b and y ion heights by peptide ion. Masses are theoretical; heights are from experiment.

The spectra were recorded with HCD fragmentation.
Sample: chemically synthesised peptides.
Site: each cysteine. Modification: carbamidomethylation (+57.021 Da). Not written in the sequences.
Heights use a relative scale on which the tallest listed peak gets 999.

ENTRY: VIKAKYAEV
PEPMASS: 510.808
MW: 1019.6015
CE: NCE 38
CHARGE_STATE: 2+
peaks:
• 118.086(428) (y1+)
• 213.160(205) (b2+)
• 404.732(182) (y7++)
• 412.292(137) (b4+)
• 461.274(89) (y8++)
• 481.229(130) (y4+)
• 609.324(388) (y5+)
• 680.361(515) (y6+)
• 774.487(68) (b7+)
• 808.456(999) (y7+)
• 903.530(87) (b8+)
• 921.540(69) (y8+)

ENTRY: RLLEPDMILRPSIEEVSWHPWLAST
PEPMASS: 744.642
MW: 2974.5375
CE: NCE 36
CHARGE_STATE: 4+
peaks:
• 120.066(831) (y1+)
• 207.098(628) (y2+)
• 512.319(437) (b4+)
• 619.358(245) (b10++)
• 674.351(138) (y6+)
• 711.400(184) (b12++)
• 724.399(712) (b6+)
• 767.942(104) (b13++)
• 768.072(233) (b19+++)
• 800.423(134) (b20+++)
• 832.464(321) (b14++)
• 855.439(273) (b7+)
• 862.449(360) (b21+++)
• 896.985(913) (b15++)
• 900.144(282) (b22+++)
• 946.519(214) (b16++)
• 968.523(193) (b8+)
• 990.035(687) (b17++)
• 1061.060(117) (y18++)
• 1083.075(999) (b18++)
• 1151.604(946) (b19++)

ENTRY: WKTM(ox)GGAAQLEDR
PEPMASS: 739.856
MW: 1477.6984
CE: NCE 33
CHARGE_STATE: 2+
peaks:
• 175.119(438) (y1+)
• 290.146(300) (y2+)
• 315.182(605) (b2+)
• 416.229(269) (b3+)
• 419.188(128) (y3+)
• 532.273(175) (y4+)
• 563.265(45) (b4+)
• 582.769(66) (y11++)
• 620.286(30) (b5+)
• 646.817(630) (y12++)
• 660.331(136) (y5+)
• 731.368(441) (y6+)
• 748.345(18) (b7+)
• 802.405(144) (y7+)
• 859.427(271) (y8+)
• 916.448(987) (y9+)
• 947.440(34) (b9+)
• 1060.524(14) (b10+)
• 1063.484(344) (y10+)
• 1164.531(999) (y11+)
• 1189.567(14) (b11+)
• 1292.626(15) (y12+)
• 1304.594(37) (b12+)

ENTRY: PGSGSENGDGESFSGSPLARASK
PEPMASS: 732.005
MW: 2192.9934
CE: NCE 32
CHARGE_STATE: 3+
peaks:
• 147.113(47) (y1+)
• 155.081(122) (b2+)
• 234.145(37) (y2+)
• 242.114(71) (b3+)
• 299.135(48) (b4+)
• 305.182(32) (y3+)
• 371.732(419) (y7++)
• 386.167(52) (b5+)
• 415.248(114) (y8++)
• 443.759(83) (y9++)
• 461.283(52) (y4+)
• 487.275(163) (y10++)
• 515.210(114) (b6+)
• 532.320(155) (y5+)
• 560.809(85) (y11++)
• 604.325(86) (y12++)
• 629.253(88) (b7+)
• 645.404(115) (y6+)
• 686.274(43) (b8+)
• 697.357(96) (y14++)
• 742.457(999) (y7+)
• 754.871(20) (y15++)
• 801.301(182) (b9+)
• 829.489(171) (y8+)
• 840.403(70) (y17++)
• 858.322(53) (b10+)
• 886.510(482) (y9+)
• 904.924(60) (y18++)
• 945.417(26) (b20++)
• 948.440(52) (y19++)
• 973.543(534) (y10+)
• 976.951(86) (y20++)
• 987.365(233) (b11+)
• 1020.467(124) (y21++)
• 1024.451(17) (b22++)
• 1048.978(219) (y22++)
• 1074.397(244) (b12+)
• 1120.611(93) (y11+)
• 1207.643(96) (y12+)
• 1221.465(42) (b13+)
• 1308.497(22) (b14+)
• 1365.519(14) (b15+)
• 1393.707(41) (y14+)
• 1452.551(14) (b16+)

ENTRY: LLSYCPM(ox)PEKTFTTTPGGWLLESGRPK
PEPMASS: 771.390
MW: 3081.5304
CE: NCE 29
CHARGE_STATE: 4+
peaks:
• 147.113(96) (y1+)
• 153.101(30) (y4+++)
• 227.175(764) (b2+)
• 244.166(136) (y2+)
• 314.207(221) (b3+)
• 337.185(39) (y6++)
• 393.727(80) (y7++)
• 450.269(95) (y8++)
• 457.288(124) (y4+)
• 543.309(70) (y9++)
• 544.320(261) (y5+)
• 571.819(42) (y10++)
• 637.301(39) (b5+)
• 648.857(999) (y12++)
• 673.363(454) (y6+)
• 699.380(228) (y13++)
• 734.354(31) (b6+)
• 734.723(55) (y20+++)
• 749.904(135) (y14++)
• 786.447(522) (y7+)
• 800.428(163) (y15++)
• 816.086(396) (y22+++)
• 869.430(234) (y23+++)
• 899.531(225) (y8+)
• 923.784(58) (y24+++)
• 947.131(83) (b25+++)
• 952.795(475) (y25+++)
• 990.489(115) (y26+++)
• 1101.581(225) (y20++)
• 1199.653(58) (y11+)
• 1223.625(183) (y22++)
• 1296.706(473) (y12+)

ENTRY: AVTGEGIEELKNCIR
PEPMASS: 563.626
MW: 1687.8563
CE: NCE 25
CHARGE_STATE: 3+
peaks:
• 171.113(216) (b2+)
• 175.119(32) (y1+)
• 272.160(41) (b3+)
• 329.182(9) (b4+)
• 402.231(14) (y6++)
• 458.225(16) (b5+)
• 466.753(9) (y7++)
• 531.274(50) (y8++)
• 562.277(20) (y4+)
• 587.816(15) (y9++)
• 616.327(151) (y10++)
• 628.330(7) (b7+)
• 680.848(70) (y11++)
• 690.372(20) (y5+)
• 709.359(246) (y12++)
• 759.883(999) (y13++)
• 809.417(21) (y14++)
• 932.498(10) (y7+)
• 1061.541(10) (y8+)

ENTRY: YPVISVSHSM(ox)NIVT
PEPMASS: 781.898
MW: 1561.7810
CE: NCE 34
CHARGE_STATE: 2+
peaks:
• 110.071(54) (imm(H))
• 120.066(56) (y1+)
• 219.134(123) (y2+)
• 261.123(999) (b2+)
• 360.192(622) (b3+)
• 442.237(26) (b8++)
• 473.276(195) (b4+)
• 485.753(78) (b9++)
• 559.271(171) (b10++)
• 560.308(48) (b5+)
• 593.296(33) (y5+)
• 602.306(167) (y11++)
• 616.292(517) (b11++)
• 672.834(75) (b12++)
• 722.369(10) (b13++)
• 746.408(18) (b7+)
• 817.387(20) (y7+)
• 883.467(28) (b8+)
• 904.419(22) (y8+)
• 970.499(32) (b9+)
• 1003.488(11) (y9+)
• 1090.520(34) (y10+)
• 1203.604(37) (y11+)
• 1231.578(93) (b11+)
• 1302.672(17) (y12+)
• 1344.662(26) (b12+)

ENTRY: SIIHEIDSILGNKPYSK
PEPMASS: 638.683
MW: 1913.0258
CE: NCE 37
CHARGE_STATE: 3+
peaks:
• 147.113(270) (y1+)
• 199.108(53) (y3++)
• 201.123(400) (b2+)
• 234.145(350) (y2+)
• 314.207(48) (b3+)
• 397.208(177) (y3+)
• 397.214(177) (y7++)
• 451.266(221) (b4+)
• 453.756(136) (y8++)
• 494.261(999) (y4+)
• 580.309(391) (b5+)
• 622.356(134) (y5+)
• 693.393(190) (b6+)
• 736.399(86) (y6+)
• 793.420(619) (y7+)
• 808.420(323) (b7+)
• 895.452(405) (b8+)
• 906.504(386) (y8+)
• 1008.536(86) (b9+)

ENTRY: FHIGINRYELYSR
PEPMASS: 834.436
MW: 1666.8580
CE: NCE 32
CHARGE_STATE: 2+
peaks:
• 175.119(319) (y1+)
• 262.151(77) (y2+)
• 285.135(999) (b2+)
• 398.219(351) (b3+)
• 425.214(24) (y3+)
• 455.240(79) (b4+)
• 538.298(307) (y4+)
• 565.791(50) (b9++)
• 568.324(79) (b5+)
• 622.333(72) (b10++)
• 635.831(76) (y10++)
• 667.341(28) (y5+)
• 682.367(19) (b6+)
• 692.373(171) (y11++)
• 703.864(70) (b11++)
• 747.380(23) (b12++)
• 760.902(83) (y12++)
• 830.404(123) (y6+)
• 838.468(60) (b7+)
• 1001.532(21) (b8+)
• 1130.574(201) (b9+)
• 1243.658(66) (b10+)
• 1270.654(53) (y10+)
• 1406.722(49) (b11+)
• 1493.754(71) (b12+)

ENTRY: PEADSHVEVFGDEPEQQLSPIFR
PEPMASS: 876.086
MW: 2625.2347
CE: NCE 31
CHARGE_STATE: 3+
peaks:
• 175.119(334) (y1+)
• 227.103(661) (b2+)
• 266.666(63) (y4++)
• 298.140(69) (b3+)
• 322.187(100) (y2+)
• 368.667(91) (b7++)
• 413.167(109) (b4+)
• 433.188(429) (b8++)
• 482.722(322) (b9++)
• 532.324(775) (y4+)
• 607.830(841) (y10++)
• 619.356(999) (y5+)
• 637.258(264) (b6+)
• 642.281(255) (b12++)
• 706.802(150) (b13++)
• 732.440(775) (y6+)
• 736.326(326) (b7+)
• 860.499(600) (y7+)
• 865.369(460) (b8+)
• 947.908(88) (b17++)
• 964.437(423) (b9+)
• 988.557(397) (y8+)
• 1111.505(212) (b10+)
• 1117.600(219) (y9+)
• 1214.653(559) (y10+)
• 1283.554(238) (b12+)
• 1412.596(576) (b13+)
• 1515.744(106) (y13+)

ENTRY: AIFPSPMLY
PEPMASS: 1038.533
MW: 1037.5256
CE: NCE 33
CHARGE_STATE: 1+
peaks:
• 182.081(25) (y1+)
• 185.128(237) (b2+)
• 295.165(358) (y2+)
• 332.197(135) (b3+)
• 426.206(73) (y3+)
• 516.282(22) (b5+)
• 523.258(999) (y4+)
• 610.291(99) (y5+)
• 613.334(14) (b6+)
• 707.343(274) (y6+)
• 744.375(42) (b7+)
• 854.412(123) (y7+)
• 857.459(15) (b8+)

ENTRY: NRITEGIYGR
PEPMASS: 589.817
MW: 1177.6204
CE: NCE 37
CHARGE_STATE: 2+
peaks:
• 175.119(548) (y1+)
• 232.140(142) (y2+)
• 271.151(375) (b2+)
• 336.177(26) (b6++)
• 384.235(54) (b3+)
• 392.719(8) (b7++)
• 395.204(207) (y3+)
• 485.283(37) (b4+)
• 508.288(66) (y4+)
• 532.796(100) (y9++)
• 565.309(814) (y5+)
• 614.326(251) (b5+)
• 671.347(496) (b6+)
• 694.352(324) (y6+)
• 784.431(566) (b7+)
• 795.400(999) (y7+)
• 908.484(835) (y8+)
• 947.495(174) (b8+)
• 1004.516(176) (b9+)

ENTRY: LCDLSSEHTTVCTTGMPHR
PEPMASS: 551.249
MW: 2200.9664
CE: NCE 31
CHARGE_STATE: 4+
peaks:
• 175.119(226) (y1+)
• 205.119(239) (y3++)
• 270.639(18) (y4++)
• 274.122(257) (b2+)
• 299.150(21) (y5++)
• 312.178(81) (y2+)
• 349.674(40) (y6++)
• 389.149(241) (b3+)
• 400.198(17) (y7++)
• 409.231(999) (y3+)
• 471.703(15) (b8++)
• 502.233(14) (b4+)
• 540.271(127) (y4+)
• 572.751(100) (b10++)
• 597.293(711) (y5+)
• 622.285(46) (b11++)
• 630.795(15) (y11++)
• 676.297(16) (b6+)
• 698.340(385) (y6+)
• 799.388(258) (y7+)
• 850.878(125) (y15++)
• 907.420(38) (y16++)
• 959.419(146) (y8+)
• 1058.487(38) (y9+)
• 1144.494(18) (b10+)
• 1159.535(29) (y10+)
• 1243.562(43) (b11+)
• 1260.582(20) (y11+)